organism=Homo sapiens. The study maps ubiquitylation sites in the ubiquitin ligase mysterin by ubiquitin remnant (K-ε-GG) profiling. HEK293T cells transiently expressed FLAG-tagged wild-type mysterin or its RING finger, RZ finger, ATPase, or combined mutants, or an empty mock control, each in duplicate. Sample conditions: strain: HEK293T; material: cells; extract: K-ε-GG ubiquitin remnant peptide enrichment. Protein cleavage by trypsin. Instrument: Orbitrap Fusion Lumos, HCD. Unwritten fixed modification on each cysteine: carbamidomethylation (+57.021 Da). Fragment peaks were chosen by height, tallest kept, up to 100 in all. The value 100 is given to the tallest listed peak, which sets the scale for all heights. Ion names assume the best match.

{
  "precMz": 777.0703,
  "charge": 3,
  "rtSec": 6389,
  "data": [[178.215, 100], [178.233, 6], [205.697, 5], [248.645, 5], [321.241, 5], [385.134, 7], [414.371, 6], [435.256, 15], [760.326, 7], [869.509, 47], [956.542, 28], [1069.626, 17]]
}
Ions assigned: 385.134: b4-18, 435.256: y7^2, 869.509: y7, 956.542: y8, 1069.626: y9
Top candidate: DGETLEELMK(+114.04)LSPEELLLR
Estimated probability: 0.60